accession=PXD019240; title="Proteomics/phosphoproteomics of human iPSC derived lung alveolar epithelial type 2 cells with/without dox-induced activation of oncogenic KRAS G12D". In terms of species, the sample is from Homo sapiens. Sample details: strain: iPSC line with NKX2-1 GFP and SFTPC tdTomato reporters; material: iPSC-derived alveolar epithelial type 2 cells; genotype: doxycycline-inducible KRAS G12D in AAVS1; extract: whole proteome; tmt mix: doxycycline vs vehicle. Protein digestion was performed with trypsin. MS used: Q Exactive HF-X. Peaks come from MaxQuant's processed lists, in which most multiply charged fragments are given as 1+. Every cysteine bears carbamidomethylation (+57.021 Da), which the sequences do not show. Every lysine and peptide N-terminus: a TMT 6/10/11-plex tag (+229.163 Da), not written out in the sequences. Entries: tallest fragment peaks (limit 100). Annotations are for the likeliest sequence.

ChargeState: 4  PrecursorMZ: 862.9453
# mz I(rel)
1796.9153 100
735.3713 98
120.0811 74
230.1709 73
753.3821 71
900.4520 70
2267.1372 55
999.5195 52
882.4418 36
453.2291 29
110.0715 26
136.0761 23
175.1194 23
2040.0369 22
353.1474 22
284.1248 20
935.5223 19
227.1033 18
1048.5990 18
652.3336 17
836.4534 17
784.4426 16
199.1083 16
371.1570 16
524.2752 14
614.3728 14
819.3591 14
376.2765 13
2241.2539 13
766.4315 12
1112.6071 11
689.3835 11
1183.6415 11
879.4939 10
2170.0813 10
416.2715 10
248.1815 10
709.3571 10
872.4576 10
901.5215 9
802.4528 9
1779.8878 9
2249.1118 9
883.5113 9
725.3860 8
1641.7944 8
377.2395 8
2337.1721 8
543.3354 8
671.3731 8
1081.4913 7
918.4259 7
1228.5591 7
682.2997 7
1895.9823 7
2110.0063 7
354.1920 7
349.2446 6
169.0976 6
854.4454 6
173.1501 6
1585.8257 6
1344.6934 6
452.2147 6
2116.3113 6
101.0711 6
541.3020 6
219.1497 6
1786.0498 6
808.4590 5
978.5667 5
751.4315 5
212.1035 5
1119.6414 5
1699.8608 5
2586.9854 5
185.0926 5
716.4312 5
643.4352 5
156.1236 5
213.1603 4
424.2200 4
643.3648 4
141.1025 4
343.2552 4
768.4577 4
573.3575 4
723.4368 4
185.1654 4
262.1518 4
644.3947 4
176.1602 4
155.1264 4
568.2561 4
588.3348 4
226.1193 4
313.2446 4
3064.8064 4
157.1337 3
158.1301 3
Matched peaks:
y1 +R 175.1194
y3 +MF 453.2291
y4 +D 568.2561
y5 +N 682.2997
y6 +H 819.3591
y7 +V 918.4259
y8 +Y 1081.4913
y9 +F 1228.5591
y10 +K 1585.8257
y11 +N 1699.8608
y12 +P 1796.9153
y13 +V 1895.9823
y15 +GS 2040.0369
y18 +APE 2337.1721
b1 +F 377.2395
b2 +M[+15.9949] 524.2752
b3 +Q 652.3336
b4 +T 753.3821
b5 +F 900.4520
b6 +V 999.5195
b7 +L 1112.6071
b8 +A 1183.6415
y12-NH3 1779.8878
y17-NH3 2249.1118
b3-CH4SO 588.3348
b4-CH4SO 689.3835
b4-H2O 735.3713
b5-CH4SO 836.4534
b5-H2O 882.4418
b6-CH4SO 935.5223
b7-CH4SO 1048.5990
b8-CH4SO 1119.6414
a1 349.2446
a4 725.3860
a5 872.4576
int(AP-CO) 141.1025
int(AP) 169.0976
int(VL-CO) 185.1654
int(PE-CO) 199.1083
int(PN) 212.1035
int(VL) 213.1603
int(PE) 227.1033
int(PEG) 284.1248
int(PEGS) 371.1570
int(PNKF) 716.4312
int(PNKFY) 879.4939
int(PNKFYV) 978.5667
imm Q 101.0711
imm H 110.0715
imm F 120.0811
imm Y 136.0761
tag ion 230.1709
Putative peptide: FM[+15.9949]QTFVLAPEGSVPNKFYVHNDMFR - secure
Modifications: oxidation on M2 | Elemental formula: C154[13C]8H240N36[15N]2O41S2 | Calculated mass: 3447.7514 Da | Bonds covered: 21 of 24 | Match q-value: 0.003 | From protein: Ras GTPase-activating protein-binding protein 2 (G3BP2, Q9UN86) | Organism: Homo sapiens | Neutral mass: 3447.752 Da